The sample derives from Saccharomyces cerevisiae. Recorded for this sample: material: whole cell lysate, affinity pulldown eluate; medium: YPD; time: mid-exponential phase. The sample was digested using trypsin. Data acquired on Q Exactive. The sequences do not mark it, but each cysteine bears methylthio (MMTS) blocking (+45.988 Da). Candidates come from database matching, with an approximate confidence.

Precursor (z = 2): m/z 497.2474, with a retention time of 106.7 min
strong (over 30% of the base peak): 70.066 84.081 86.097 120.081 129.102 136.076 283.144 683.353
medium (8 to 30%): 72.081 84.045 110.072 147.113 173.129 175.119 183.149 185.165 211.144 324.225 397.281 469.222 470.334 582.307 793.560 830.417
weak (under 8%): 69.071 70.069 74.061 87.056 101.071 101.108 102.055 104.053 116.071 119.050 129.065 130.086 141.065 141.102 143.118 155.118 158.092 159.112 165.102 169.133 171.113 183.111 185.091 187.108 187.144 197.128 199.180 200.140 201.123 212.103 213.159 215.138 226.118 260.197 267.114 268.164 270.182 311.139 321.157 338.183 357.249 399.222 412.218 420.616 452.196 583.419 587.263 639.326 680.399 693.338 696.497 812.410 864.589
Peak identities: 175.119 y1 | 338.183 y2 | 469.222 y3 | 582.307 y4 | 683.353 y5 | 830.417 y6 | 311.139 b2 | 158.092 y1-NH3 | 321.157 y2-NH3 | 452.196 y3-NH3 | 812.410 y6-H2O | 283.144 a2 | 187.144 int TI-CO | 197.128 int TI-H2O | 215.138 int TI | 74.061 imm(T) | 86.097 imm(L/I) | 104.053 imm(M) | 120.081 imm(F) | 136.076 imm(Y)
Candidate: YFTIMYR - 99%
Elemental formula: C48H68N10O11S | Theoretical neutral mass: 992.4790 Da | Precursor error: +1.3 ppm | Backbone bonds with an ion: 6 of 6 | Source protein: DNA repair and recombination protein RDH54 (RDH54, P38086) | Position in protein: 107-113 | Species: Saccharomyces cerevisiae
Likely interfering peptide: KAPLIPLLK (2+), giving 147.113 y1 | 200.140 b2 | 260.197 y2 | 470.334 y4 | 583.419 y5 | 696.497 y6 | 864.589 y8